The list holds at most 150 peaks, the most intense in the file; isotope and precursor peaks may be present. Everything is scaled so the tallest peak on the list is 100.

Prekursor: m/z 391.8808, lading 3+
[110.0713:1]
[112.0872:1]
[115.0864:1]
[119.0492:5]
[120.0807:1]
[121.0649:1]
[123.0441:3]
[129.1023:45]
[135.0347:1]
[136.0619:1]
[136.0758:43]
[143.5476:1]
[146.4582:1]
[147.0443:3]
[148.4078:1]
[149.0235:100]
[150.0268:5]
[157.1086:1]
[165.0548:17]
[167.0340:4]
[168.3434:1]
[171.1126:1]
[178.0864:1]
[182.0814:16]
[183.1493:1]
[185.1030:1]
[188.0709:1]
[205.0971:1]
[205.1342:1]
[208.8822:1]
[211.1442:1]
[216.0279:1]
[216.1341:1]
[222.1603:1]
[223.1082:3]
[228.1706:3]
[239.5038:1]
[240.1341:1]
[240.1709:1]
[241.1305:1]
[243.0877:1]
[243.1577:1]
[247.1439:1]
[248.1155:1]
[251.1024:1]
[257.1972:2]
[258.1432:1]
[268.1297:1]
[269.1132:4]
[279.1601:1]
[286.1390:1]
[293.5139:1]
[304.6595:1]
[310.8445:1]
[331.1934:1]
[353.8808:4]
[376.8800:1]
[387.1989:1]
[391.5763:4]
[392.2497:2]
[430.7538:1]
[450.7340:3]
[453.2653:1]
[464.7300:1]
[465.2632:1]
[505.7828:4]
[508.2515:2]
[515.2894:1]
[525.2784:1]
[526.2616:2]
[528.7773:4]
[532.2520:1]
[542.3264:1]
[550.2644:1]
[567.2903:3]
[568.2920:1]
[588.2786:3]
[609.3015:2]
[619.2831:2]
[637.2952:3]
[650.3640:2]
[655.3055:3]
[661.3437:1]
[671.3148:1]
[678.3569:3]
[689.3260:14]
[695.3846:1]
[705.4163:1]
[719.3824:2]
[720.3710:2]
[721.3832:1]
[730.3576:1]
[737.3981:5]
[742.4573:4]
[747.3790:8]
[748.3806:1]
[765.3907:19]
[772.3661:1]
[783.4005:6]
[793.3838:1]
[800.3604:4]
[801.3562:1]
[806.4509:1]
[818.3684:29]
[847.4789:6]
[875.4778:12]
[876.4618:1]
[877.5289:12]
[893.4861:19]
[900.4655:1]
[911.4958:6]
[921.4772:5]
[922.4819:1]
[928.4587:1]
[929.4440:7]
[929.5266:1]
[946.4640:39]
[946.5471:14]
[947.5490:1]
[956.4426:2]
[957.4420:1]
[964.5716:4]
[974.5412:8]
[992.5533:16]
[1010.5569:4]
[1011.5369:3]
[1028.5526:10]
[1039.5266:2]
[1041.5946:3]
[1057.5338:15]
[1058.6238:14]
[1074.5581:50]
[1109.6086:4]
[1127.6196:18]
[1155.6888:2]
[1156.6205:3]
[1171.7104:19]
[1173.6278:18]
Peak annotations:
182.0814,y1
269.1132,y2
588.2786,y4
689.3260,y5
818.3684,y6
946.4640,y7
1074.5581,y8
228.1706,b2
243.1577,b4^2
742.4573,b6
453.2653,b7^2
992.5533,b8
251.1024,y2-18
671.3148,y5-18
800.3604,y6-18
928.4587,y7-18
929.4440,y7-17
464.7300,y7-18^2
1057.5338,y8-17
528.7773,y8-18^2
211.1442,b2-17
974.5412,b8-18
1173.6278,precursor
387.1989,int ETR
508.2515,int TRYS
550.2644,int ETRY
112.0872,immonium R-17
136.0758,immonium Y
Peptide: VKKETRYSY
Estimated probability: 99%
Alternatives: -
Modified residues: none
Molecular formula: C53H84N14O16
Precursor mass error: +1.4 ppm
Share of listed intensity explained: 38%
Bonds covered: 8 of 8
Taxon: Homo sapiens
Precursor neutral mass: 1172.621 Da
Stretches of unproven order: none

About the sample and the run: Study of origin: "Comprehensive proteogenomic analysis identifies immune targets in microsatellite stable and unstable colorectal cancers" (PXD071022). Source organism: Homo sapiens. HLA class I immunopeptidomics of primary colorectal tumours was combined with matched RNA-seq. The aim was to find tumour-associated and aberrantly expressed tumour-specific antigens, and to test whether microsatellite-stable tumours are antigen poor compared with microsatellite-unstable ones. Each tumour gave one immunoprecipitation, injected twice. Conditions of this sample: material: primary tumor tissue (colon); clinical group: colorectal adenocarcinoma; extract: HLA class I peptides (W6/32 immunoprecipitation). Which protease was used? None; the peptides were measured undigested. The experiment used Orbitrap Ascend as its mass spectrometer.